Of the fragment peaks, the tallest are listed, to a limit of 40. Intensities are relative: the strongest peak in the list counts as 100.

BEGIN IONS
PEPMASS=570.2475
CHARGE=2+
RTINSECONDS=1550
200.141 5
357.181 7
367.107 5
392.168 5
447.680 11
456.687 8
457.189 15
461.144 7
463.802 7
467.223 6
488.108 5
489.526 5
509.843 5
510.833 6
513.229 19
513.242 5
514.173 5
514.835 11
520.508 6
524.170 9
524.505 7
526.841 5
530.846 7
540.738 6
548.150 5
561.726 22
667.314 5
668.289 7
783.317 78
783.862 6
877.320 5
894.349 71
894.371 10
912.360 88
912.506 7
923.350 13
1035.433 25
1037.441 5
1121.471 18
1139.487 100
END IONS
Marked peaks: {"a2": 200.141, "b3": 357.181, "y5++": 392.168, "y6-H2O++": 447.680, "y6++": 456.687, "EDY[Phospho] internal": 488.108, "y7++": 513.229, "parent-NH3++": 561.726, "y4": 668.289, "y5": 783.317, "y6-H2O": 894.349, "y6": 912.360, "parent": 1139.487}
Proposed peptide: NIEDY[Phospho]IHR [0.99]
Modifications: phosphorylation on Y5; Chemical formula: C46H71N14O18P; Monoisotopic mass: 1138.4808 Da; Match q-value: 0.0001; Protein's organism: Homo sapiens

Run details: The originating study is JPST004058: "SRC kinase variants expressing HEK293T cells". The biological material was derived from Homo sapiens. Experimental condition: strain: HEK293T; material: cell lysate; extract: TiO2 phosphopeptide enrichment. The peptides come from proteins digested with trypsin.